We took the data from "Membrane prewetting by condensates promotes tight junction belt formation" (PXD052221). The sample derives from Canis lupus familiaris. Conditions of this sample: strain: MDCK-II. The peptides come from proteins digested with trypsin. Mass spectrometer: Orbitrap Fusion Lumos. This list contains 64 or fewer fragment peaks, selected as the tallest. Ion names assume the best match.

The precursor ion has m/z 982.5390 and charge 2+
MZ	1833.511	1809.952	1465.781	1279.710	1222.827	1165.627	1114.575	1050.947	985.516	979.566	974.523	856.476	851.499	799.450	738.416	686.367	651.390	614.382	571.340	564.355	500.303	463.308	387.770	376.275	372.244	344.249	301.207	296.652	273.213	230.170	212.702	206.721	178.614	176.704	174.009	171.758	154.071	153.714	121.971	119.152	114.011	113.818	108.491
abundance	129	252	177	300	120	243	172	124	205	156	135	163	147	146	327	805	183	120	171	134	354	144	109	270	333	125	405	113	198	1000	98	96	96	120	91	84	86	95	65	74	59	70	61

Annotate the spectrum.
376.275 = y1+ +K(+229.16), 463.308 = y2+ +S, 564.355 = y3+ +T, 651.390 = y4+ +S, 738.416 = y5+ +S, 851.499 = y6+ +L, 979.566 = y7+ +Q, 1165.627 = y9+ +GE, 301.207 = b1+ +(+229.16)-A, 372.244 = b2+ +A, 500.303 = b3+ +Q, 571.340 = b4+ +A, 686.367 = b5+ +D, 799.450 = b6+ +L, 856.476 = b7+ +G, 985.516 = b8+ +E, 273.213 = a1+, 344.249 = a2+, 230.170 = whole tag

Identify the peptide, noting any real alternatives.
(+229.16)-AAQADLGEQLSSTSK(+229.16) (very strong, 99%)

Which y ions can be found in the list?
y1, y2, y3, y4, y5, y6, y7 and y9.